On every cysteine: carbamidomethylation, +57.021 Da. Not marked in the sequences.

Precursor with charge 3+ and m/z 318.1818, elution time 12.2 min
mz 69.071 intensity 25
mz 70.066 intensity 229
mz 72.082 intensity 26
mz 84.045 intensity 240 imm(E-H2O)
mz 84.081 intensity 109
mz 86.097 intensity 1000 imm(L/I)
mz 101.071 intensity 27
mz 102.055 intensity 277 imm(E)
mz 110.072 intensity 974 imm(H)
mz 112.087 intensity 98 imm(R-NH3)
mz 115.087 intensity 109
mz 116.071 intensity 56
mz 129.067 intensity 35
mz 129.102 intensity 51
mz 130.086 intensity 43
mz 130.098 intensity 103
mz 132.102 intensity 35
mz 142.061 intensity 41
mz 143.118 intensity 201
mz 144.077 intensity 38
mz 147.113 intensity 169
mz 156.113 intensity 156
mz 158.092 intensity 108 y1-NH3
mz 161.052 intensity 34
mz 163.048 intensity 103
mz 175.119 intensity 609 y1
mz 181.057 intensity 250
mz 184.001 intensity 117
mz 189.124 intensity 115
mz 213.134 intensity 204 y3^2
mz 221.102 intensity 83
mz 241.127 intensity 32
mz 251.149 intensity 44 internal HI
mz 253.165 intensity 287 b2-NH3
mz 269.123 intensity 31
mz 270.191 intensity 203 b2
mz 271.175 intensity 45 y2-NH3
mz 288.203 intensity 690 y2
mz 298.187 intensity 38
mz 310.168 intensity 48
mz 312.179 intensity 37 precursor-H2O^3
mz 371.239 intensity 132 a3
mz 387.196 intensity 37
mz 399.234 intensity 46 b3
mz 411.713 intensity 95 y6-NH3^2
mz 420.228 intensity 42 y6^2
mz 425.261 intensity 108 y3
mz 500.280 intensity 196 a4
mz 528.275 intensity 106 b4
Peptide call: LREEHIR (99%)
Modifications: none
Elemental formula: C40H69N15O12
Monoisotopic mass: 951.5250 Da
Precursor mass error: -1.5 ppm
Intensity explained: 70%
Measured neutral mass: 951.524 Da
Stretches of unproven order: none

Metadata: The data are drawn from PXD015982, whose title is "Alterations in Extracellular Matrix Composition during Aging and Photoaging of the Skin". The analysed material came from Homo sapiens. The sample: material: skin, inner arm (sun-protected). Enzyme used for proteolysis: trypsin. For these measurements the instrument was LTQ Orbitrap Velos.